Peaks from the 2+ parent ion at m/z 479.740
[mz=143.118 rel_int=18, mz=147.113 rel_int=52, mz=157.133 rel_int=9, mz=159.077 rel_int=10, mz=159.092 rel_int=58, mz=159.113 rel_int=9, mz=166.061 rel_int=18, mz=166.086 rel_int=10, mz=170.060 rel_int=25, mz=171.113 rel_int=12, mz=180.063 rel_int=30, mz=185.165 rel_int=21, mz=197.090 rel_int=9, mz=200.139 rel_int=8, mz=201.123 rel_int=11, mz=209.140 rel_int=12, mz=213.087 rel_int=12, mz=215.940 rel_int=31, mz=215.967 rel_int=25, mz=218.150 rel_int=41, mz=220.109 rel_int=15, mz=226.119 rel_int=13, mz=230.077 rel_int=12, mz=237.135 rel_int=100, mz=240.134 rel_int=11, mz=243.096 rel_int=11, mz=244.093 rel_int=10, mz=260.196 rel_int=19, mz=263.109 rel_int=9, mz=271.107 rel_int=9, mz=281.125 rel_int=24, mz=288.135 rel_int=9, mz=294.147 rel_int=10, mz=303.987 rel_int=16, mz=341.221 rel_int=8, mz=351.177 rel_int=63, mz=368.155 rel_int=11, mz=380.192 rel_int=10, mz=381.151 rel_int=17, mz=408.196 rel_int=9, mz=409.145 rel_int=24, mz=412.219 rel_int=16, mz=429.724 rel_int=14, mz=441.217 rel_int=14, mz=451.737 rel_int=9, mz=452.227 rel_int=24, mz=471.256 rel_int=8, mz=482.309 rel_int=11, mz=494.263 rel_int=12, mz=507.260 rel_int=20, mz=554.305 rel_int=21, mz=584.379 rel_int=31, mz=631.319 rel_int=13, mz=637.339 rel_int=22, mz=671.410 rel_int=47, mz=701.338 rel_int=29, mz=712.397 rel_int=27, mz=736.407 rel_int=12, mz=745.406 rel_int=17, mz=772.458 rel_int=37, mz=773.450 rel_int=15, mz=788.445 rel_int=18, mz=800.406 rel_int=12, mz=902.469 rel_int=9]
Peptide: ASVM[+15.9949]LFM[+15.9949]K (very high)
Molecular formula: C42H71N9O12S2
Calculated mass: 957.4664 Da
From protein: Glutaredoxin-3 (GLRX3, Q58DA7)
Neutral mass: 957.465 Da
Identified fragments: 147.113 y1, 701.338 y5, 637.339 y5-CH4SO, 554.305 y4, 441.217 y3, 736.407 y6-CH4SO, 800.406 y6, 240.134 b3-H2O, 294.147 y2, 159.077 b2

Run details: Species of origin: Bos taurus. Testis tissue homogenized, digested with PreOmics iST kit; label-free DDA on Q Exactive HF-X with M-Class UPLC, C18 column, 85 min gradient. Recorded for this sample: material: testes parenchyma. The sample was digested using trypsin. The fragments were produced by HCD.